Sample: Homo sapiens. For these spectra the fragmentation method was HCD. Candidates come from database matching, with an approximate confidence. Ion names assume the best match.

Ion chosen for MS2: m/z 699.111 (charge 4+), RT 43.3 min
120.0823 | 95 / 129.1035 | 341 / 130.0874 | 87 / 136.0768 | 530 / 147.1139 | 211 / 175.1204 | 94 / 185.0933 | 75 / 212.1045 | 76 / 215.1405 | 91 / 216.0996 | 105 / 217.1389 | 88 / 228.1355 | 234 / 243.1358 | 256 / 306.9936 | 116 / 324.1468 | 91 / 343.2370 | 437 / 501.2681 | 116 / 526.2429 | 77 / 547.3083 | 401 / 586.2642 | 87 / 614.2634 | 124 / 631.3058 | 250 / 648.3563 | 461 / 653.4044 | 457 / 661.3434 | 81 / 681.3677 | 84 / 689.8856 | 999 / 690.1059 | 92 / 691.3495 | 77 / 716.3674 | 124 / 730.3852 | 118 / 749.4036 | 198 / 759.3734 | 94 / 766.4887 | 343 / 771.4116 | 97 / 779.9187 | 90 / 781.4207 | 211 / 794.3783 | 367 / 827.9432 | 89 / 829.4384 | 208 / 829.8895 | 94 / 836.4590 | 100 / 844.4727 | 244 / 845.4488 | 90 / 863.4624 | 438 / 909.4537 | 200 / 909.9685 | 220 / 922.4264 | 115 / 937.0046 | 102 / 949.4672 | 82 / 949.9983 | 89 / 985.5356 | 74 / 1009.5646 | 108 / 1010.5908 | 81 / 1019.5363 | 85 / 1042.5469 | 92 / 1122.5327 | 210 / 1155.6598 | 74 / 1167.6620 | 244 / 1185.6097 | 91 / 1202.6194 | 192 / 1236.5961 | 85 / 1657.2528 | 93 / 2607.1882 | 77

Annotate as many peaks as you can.
y1 +R at 175.12 | y4 +LQM at 547.31 | y5 +T at 648.36 | y6 +T at 749.40 | y10 at 1202.62 | y12++ +KE at 730.39 | y13++ +V at 779.92 | y14++ +I at 836.46 | b6 at 631.31 | b7 +Y at 794.38 | b8 +Q at 922.43 | b9++ +E at 526.24 | b16++ at 909.45 | y10-NH3 at 1185.61 | y13-NH3++ at 771.41 | y14-NH3++ at 827.94 | y15-NH3++ at 863.46 | Imm-Y at 136.08

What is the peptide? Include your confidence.
KTNETGYQEAIVKEPEINTTLQMR
Confidence: near certain

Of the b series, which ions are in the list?
b6, b7, b8, b9 and b16.